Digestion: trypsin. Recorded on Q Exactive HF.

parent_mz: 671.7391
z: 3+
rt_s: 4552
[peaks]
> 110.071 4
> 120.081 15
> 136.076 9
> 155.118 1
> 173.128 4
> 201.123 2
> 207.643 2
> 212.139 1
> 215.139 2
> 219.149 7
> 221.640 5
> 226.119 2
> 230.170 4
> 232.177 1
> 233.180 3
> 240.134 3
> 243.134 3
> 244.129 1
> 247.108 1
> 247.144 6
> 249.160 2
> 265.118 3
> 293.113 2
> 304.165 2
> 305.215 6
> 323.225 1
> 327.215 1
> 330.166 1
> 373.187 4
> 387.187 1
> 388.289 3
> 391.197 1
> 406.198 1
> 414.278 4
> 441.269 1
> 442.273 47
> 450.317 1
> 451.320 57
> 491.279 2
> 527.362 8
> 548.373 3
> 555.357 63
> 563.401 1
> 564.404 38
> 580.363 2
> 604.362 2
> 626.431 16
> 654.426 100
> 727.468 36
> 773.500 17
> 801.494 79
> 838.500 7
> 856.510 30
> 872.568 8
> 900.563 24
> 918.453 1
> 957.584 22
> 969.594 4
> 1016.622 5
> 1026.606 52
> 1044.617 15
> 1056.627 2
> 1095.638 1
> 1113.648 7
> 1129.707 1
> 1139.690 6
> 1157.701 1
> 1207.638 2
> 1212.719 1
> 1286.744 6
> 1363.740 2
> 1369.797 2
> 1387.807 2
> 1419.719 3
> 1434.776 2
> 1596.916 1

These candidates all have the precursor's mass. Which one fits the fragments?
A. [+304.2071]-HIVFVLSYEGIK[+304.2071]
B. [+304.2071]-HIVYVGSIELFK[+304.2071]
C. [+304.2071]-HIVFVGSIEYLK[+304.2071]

The peptide is [+304.2071]-HIVFVGSIEYLK[+304.2071] (C). b and y ions with a match: 10 for A, 5 for B and 18 for C.

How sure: 99%
Fragment matches:
* 110.071 = Imm-H
* 120.081 = Imm-F
* 136.076 = Imm-Y
* 173.128 = int. SI-CO
* 201.123 = int. SI
* 215.139 = int. IE-CO
* 219.149 = int. VF-CO
* 221.640 = b1^2
* 226.119 = int. VGS-H2O
* 243.134 = int. IE
* 244.129 = int. VGS
* 247.144 = int. VF
* 265.118 = int. EY-CO
* 293.113 = int. EY
* 304.165 = int. FVG
* 305.215 = whole tag
* 330.166 = int. SIE
* 387.187 = int. GSIE
* 391.197 = int. FVGS
* 406.198 = int. IEY
* 414.278 = a1
* 442.273 = b1
* 451.320 = y1
* 527.362 = a2
* 555.357 = b2
* 564.404 = y2
* 626.431 = a3
* 654.426 = b3
* 727.468 = y3
* 773.500 = a4
* 801.494 = b4
* 838.500 = y4-H2O
* 856.510 = y4
* 872.568 = a5
* 900.563 = b5
* 957.584 = b6
* 969.594 = y5
* 1016.622 = a7
* 1026.606 = b7-H2O
* 1044.617 = b7
* 1056.627 = y6
* 1095.638 = y7-H2O
* 1113.648 = y7
* 1129.707 = a8
* 1139.690 = b8-H2O
* 1157.701 = b8
* 1212.719 = y8
* 1286.744 = b9